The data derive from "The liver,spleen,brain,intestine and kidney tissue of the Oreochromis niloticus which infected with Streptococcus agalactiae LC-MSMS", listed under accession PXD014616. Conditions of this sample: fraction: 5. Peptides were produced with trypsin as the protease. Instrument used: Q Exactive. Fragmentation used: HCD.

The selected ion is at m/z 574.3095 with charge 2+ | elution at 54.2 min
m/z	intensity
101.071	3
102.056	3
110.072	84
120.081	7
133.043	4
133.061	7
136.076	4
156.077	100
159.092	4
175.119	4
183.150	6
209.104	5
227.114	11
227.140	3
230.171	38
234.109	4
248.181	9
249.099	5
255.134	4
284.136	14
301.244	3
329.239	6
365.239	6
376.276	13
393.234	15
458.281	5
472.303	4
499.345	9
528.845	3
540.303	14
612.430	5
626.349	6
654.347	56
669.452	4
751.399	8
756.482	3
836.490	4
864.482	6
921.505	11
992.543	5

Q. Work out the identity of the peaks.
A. y1+ at 156.077; y2+ at 227.114; y3+ at 284.136; b1+ at 393.234; b2+ at 540.303; b3+ at 654.347; b4+ at 751.399; b5+ at 864.482; b6+ at 921.505; b7+ at 992.543; y2-H2O+ at 209.104; a1+ at 365.239; a3+ at 626.349; a5+ at 836.490; Imm-H at 110.072; Imm-F at 120.081; Imm-Y at 136.076; whole tag at 230.171

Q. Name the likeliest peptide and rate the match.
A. [+229.1629]-YFNPIGAH
Match probability: 0.99